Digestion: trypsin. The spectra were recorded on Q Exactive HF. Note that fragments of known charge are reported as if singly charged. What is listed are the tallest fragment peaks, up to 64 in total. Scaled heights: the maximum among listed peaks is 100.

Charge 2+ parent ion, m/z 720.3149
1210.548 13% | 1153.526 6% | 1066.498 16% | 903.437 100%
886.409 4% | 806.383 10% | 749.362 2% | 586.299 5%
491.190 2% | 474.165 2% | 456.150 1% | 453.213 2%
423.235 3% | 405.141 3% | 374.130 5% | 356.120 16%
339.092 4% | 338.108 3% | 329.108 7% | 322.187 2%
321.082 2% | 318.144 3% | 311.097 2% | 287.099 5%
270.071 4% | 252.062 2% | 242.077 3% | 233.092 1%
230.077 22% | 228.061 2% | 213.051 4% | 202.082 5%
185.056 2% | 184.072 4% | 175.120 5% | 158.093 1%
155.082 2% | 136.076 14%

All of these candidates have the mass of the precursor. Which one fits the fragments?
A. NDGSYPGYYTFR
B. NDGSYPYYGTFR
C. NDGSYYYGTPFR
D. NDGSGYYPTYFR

A, peptide NDGSYPGYYTFR. The number of matched b and y ions is 13 for A, 11 for B, 9 for C and 9 for D.

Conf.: near certain
Interpreted peaks: {"136.076": "imm. Y", "155.082": "int PG", "158.093": "y1-NH3", "175.120": "y1", "202.082": "a2", "213.051": "b2-NH3", "230.077": "b2", "270.071": "b3-NH3", "287.099": "b3", "318.144": "int YPG", "322.187": "y2", "356.120": "b4-H2O", "374.130": "b4", "423.235": "y3", "586.299": "y4", "749.362": "y5", "806.383": "y6", "886.409": "y7-NH3", "903.437": "y7", "1066.498": "y8", "1153.526": "y9", "1210.548": "y10"}